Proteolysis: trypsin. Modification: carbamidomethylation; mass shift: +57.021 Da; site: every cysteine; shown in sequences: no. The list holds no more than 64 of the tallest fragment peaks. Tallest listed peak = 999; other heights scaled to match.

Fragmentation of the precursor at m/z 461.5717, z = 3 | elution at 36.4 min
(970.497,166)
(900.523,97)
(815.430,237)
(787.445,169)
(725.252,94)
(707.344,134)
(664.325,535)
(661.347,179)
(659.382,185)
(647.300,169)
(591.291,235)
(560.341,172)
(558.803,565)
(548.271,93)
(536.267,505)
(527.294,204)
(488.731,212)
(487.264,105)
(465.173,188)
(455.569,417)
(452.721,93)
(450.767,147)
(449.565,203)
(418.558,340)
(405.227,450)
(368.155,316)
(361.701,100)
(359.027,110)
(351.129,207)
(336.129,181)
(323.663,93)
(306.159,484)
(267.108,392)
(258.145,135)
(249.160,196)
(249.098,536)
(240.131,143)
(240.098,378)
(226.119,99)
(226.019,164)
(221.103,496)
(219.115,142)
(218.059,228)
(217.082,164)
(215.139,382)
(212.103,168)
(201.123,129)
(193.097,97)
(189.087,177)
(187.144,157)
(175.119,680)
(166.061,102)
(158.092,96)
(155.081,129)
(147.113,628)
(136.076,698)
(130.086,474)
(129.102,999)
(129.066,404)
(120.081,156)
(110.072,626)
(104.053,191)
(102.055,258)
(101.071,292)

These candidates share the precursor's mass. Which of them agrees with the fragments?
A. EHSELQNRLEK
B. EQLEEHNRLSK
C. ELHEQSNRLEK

Candidate A: EHSELQNRLEK. Series b and y, matched ions: 7 for A, 1 for B and 2 for C.

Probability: 99%
Annotation: 129.102 is y1-H2O, 147.113 is y1, 110.072 is imm H, 558.803 is y9 2+, 249.098 is b2-H2O, 130.086 is y1-NH3, 455.569 is precursor-H2O 3+, 267.108 is b2, 418.558 is y10 3+, 101.071 is imm Q, 102.055 is a1, 488.731 is b8-H2O 2+, 465.173 is b4-H2O, 659.382 is y5, 336.129 is b3-H2O, 787.445 is y6, 450.767 is y7 2+, 258.145 is y2-H2O, 900.523 is y7